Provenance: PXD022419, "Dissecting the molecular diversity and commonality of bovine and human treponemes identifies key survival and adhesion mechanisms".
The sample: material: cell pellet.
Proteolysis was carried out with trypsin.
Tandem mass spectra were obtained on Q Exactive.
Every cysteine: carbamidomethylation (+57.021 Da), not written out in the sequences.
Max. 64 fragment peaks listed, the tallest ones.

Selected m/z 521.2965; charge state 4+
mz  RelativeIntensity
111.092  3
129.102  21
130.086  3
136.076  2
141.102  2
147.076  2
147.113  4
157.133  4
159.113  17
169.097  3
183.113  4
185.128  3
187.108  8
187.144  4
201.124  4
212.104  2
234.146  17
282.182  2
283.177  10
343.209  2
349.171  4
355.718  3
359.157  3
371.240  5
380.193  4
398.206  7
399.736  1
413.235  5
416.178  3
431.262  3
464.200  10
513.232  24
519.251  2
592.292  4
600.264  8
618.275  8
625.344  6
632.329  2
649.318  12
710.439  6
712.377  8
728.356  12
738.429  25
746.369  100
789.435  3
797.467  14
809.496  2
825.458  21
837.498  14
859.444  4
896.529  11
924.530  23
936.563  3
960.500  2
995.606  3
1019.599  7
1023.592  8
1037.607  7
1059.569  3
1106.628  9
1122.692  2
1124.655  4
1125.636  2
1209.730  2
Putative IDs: {"VSSGIRPNLVVTIPGKDDSK": "firm"}
Chemical formula: C90H156N26O30
Calculated monoisotopic mass: 2081.1481 Da
Precursor error: +4.2 ppm
Bonds covered: 12 of 19
Peak assignments: {"y1-H2O+": 129.102, "y1-NH3+": 130.086, "y1+": 147.113, "a2+": 159.113, "b2-H2O+": 169.097, "int. VT-H2O": 183.113, "b2+": 187.108, "int. VT": 201.124, "int. PN": 212.104, "y2+": 234.146, "int. PGK": 283.177, "y3+": 349.171, "int. KDD": 359.157, "int. PGKD": 398.206, "int. GKDD": 416.178, "y4+": 464.200, "int. PGKDD": 513.232, "y5+": 592.292, "int. PGKDDS": 600.264, "y6+": 649.318, "y7-H2O+": 728.356, "y7+": 746.369, "y8+": 859.444, "a9+": 896.529, "b9+": 924.530, "y9+": 960.500, "a10+": 995.606, "b10+": 1023.592, "y10+": 1059.569}